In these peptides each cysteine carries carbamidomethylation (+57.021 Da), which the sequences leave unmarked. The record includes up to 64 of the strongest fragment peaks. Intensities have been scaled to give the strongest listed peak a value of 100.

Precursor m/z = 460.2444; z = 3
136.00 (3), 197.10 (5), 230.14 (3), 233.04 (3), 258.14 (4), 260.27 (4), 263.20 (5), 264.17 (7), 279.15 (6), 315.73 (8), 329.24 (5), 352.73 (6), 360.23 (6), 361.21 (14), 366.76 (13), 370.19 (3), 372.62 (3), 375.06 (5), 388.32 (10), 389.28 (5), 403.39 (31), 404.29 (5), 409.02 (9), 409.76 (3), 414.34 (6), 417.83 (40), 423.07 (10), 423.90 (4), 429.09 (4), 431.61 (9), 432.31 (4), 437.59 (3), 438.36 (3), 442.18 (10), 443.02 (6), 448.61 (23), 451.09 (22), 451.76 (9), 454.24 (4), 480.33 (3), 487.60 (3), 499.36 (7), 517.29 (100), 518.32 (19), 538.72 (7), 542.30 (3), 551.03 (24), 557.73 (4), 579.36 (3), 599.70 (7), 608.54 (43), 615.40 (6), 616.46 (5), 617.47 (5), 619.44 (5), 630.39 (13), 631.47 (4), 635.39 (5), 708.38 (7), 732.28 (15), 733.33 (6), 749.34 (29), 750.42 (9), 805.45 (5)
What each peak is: 260.27 y2 +LK, 388.32 y3 +Q, 517.29 y4 +E, 630.39 y5 +I, 315.73 y5(2+), 551.03 y9(2+), 608.54 y10(2+) +D, 279.15 b2 +YD, 635.39 b5 +KLD, 749.34 b6 +N, 431.61 b7(2+) +I, 732.28 b6-NH3, 423.07 b7-H2O(2+) or b7-NH3(2+), 518.32 y4+i, 631.47 y5+i, 733.33 b6-NH3+i, 750.42 b6+i
Peptide call: YDKLDNIEQLK
Match probability: 99%
Other possibilities: nothing close
Chemical formula: C61H99N15O21
Error: -1.9 ppm
Intensity explained: 47%
From protein: Iron(3+)-hydroxamate-binding protein FhuD (fhuD, P37580)
Location: 143-153
Species: Bacillus subtilis

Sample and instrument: Sample: Bacillus subtilis subsp. subtilis str. 168. The sample: strain: 168 trp+; material: cells; extract: trypsin digest; method: LTQ Orbitrap Elite, CID. Digestion was done with trypsin. The peptide ions were fragmented by CID. The fragment scans are low resolution (about ±0.5 m/z).